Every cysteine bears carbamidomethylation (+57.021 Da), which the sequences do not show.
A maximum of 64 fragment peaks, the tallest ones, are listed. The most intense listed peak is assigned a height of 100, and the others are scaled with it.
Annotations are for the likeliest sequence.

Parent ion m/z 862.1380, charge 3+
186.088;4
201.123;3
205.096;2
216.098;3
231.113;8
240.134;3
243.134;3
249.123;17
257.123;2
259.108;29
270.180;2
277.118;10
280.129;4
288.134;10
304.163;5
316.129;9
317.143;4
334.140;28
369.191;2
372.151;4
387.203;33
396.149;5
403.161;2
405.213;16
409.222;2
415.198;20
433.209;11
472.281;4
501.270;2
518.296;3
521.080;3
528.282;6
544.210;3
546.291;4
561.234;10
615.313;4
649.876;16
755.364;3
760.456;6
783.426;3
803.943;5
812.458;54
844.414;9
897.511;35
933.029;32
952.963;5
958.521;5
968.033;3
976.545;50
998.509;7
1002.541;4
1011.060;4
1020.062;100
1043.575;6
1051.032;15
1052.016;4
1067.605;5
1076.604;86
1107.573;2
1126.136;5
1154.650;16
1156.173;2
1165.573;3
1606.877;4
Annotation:
* 760.456 = y6
* 1043.575 = y9
* 649.876 = y11++
* 812.458 = y14++
* 897.511 = y16++
* 933.029 = y17++
* 976.545 = y18++
* 1020.062 = y19++
* 1076.604 = y20++
* 1126.136 = y21++
* 1154.650 = y22++
* 277.118 = b2
* 334.140 = b3
* 433.209 = b4
* 546.291 = b5
* 1606.877 = y14-NH3
* 803.943 = y14-NH3++
* 968.033 = y18-NH3++
* 1011.060 = y19-H2O++
* 1067.605 = y20-H2O++
* 259.108 = b2-H2O
* 316.129 = b3-H2O
* 415.198 = b4-H2O
* 528.282 = b5-H2O
* 615.313 = b6-H2O
* 844.414 = b9-H2O
* 249.123 = a2
* 405.213 = a4
* 518.296 = a5
* 201.123 = int. LS
* 205.096 = int. FG
* 270.180 = int. GVL
* 304.163 = int. FGV
* 317.143 = int. SSAA
Candidate: EFGVLSSAAVPVEVRPGEHHLVVR
Certainty: 90%
Mods: none
Chemical formula: C116H186N34O33
Monoisotopic mass: 2583.3922 Da
Precursor error: +0.0 ppm
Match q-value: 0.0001
Observed mass: 2583.392 Da

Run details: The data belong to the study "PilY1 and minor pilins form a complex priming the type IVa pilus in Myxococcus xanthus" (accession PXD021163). The origin of the sample is Myxococcus xanthus DK 1622. The study asks how PilY1 and four minor pilins contribute to type IVa pilus extension in Myxococcus xanthus. Label-free proteomics was used on whole-cell extracts of cells grown on CTT agar and on pull-downs of tagged PilY1.3 or PilW3 against tagged GFP controls, to find interaction partners within the pilus machine. Experimental condition: strain: DK1622 derivative. The protease here was trypsin. MS instrument: Q Exactive.